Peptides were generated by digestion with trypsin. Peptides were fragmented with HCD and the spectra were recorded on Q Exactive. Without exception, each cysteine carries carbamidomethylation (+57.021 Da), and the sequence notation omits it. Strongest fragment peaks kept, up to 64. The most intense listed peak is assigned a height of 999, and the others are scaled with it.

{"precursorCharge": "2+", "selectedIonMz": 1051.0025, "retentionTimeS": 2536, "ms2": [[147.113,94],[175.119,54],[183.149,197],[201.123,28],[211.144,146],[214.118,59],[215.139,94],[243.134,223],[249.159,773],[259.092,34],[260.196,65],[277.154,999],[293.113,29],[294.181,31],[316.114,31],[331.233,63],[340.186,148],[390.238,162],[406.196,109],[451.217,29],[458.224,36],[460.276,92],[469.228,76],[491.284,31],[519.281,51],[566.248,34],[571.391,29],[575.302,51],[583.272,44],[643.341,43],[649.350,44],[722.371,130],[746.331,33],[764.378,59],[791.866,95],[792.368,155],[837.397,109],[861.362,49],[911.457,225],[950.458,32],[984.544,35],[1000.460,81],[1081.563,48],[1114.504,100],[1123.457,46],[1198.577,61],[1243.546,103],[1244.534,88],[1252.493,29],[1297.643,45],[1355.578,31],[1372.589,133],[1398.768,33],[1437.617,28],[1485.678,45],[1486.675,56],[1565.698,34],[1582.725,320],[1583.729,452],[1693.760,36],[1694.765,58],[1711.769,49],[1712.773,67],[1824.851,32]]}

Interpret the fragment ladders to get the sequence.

For precursor m/z 1051.0025 and charge 2+: neutral mass 2099.990 Da.

y series | from C-terminus | start H2O + H+ (19.018):
y1 147.113: +128.095 = K
y2 260.196: +113.083 = L/I
y3 331.233: +71.037 = A
y4 460.276: +129.043 = E
y5 575.302: +115.026 = D
y6 722.371: +147.069 = F
y7 837.397: +115.026 = D
y8 1000.460: +163.063 = Y
y9 1114.504: +114.044 = N
y10 1243.546: +129.042 = E
y11 1372.589: +129.043 = E
y12 1485.678: +113.089 = L/I
y13 1582.725: +97.047 = P
y14 1711.769: +129.044 = E
y15 1824.851: +113.082 = L/I
Last y ion to MH+: 276.15 = a gap that could be L/I + Y

b series, N-terminal residue first, counted from a proton (1.007):
b2 277.154: +276.147 = a gap that could be L/I + Y
b3 390.238: +113.084 = L/I
b4 519.281: +129.043 = E

These steps get as far as [gap 276.147]LEPLEENYDFDEALK, leaving the gaps open. L is written for L/I.

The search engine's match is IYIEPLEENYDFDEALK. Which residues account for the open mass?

- IY: calculated 276.147, observed 276.147
Calculated mass 2099.994 Da; observed 2099.990 Da.

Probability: 0.99
Peaks accounted for:
277.154,b(2)+
249.159,a(2)+
1583.729,y(13)+ iso1
1582.725,y(13)+
243.134,internal IE
183.149,internal PL-CO
390.238,b(3)+
792.368,y(13)++ iso1
340.186,internal IEP
211.144,internal PL
1372.589,y(11)+
722.371,y(6)+
406.196,internal YIE
837.397,y(7)+
1243.546,y(10)+
1114.504,y(9)+
791.866,y(13)++
215.139,internal IE-CO
147.113,y(1)+
460.276,y(4)+
1000.460,y(8)+
469.228,internal EPLE
1712.773,y(14)+ iso1
260.196,y(2)+
331.233,y(3)+
1694.765,y(14)-H2O+ iso1
1486.675,y(12)+ iso1
575.302,y(5)+
519.281,b(4)+
1711.769,y(14)+
1485.678,y(12)+
583.272,internal PLEEN
1693.760,y(14)-H2O+
1565.698,y(13)-NH3+
259.092,internal EE
746.331,internal PLEENY
1824.851,y(15)+
316.114,internal DEA
491.284,a(4)+